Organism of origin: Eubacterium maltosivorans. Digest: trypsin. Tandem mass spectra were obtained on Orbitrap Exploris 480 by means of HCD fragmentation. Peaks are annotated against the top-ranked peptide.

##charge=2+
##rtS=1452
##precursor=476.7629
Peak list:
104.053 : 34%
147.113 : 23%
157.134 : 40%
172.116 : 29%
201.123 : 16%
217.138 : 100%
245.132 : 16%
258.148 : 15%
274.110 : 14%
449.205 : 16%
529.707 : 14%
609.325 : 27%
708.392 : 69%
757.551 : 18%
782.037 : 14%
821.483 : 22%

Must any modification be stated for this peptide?
No, there is none to report.

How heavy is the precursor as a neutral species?
M = (m/z − 1.00728) × 2 = 951.511 Da.

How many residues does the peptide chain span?
Peptide length = 8 residues.

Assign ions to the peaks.
147.11 is y1, 609.33 is y5, 708.39 is y6, 821.48 is y7, 245.13 is b2, 217.14 is a2, 449.21 is internal VDAY, 104.05 is imm M

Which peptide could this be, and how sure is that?
MIVDAYLK [almost certain, 99%]

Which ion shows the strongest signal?
m/z 217.138 = a2; the first 2 residues (MI), charge 1+, minus CO.

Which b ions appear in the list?
b2.

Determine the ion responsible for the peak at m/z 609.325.
It is y5 at m/z 609.325: the last 5 residues (DAYLK), charge 1+.

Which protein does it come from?
RpiB/LacA/LacB family sugar-phosphate isomerase (CPZ25_014535, A0A4P9CAJ9), residues 118 to 125.